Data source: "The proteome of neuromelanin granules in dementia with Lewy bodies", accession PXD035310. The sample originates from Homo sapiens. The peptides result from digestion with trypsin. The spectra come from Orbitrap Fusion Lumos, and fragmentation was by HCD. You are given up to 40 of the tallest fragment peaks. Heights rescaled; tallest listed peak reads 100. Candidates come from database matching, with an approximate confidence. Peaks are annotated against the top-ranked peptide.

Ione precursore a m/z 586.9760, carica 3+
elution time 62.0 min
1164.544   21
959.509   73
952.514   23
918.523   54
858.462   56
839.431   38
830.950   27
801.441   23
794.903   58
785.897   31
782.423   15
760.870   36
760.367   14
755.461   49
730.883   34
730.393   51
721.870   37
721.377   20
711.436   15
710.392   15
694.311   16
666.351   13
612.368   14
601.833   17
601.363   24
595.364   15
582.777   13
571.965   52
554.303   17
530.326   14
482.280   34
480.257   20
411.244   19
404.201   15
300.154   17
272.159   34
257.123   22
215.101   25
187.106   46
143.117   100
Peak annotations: [(411.244, "y3 +HVR"), (482.280, "y4 +A"), (595.364, "y5 +I"), (710.392, "y6 +D"), (839.431, "y7 +E"), (952.514, "y8 +L"), (601.833, "y10++ +HL"), (666.351, "y11++ +E"), (794.903, "y13++ +EQ"), (300.154, "b2 +[+57.0215]-LE"), (694.311, "b5 +QEH"), (404.201, "b6++ +L"), (1164.544, "b9 +LED"), (582.777, "b9++"), (721.377, "y12-H2O++"), (721.870, "y12-NH3++"), (785.897, "y13-H2O++"), (143.117, "a1"), (272.159, "a2")]
Possible peptides:
#1 [+57.0215]-LEQEHLLEDIAHVR - 0.80
Measured neutral mass: 1757.906 Da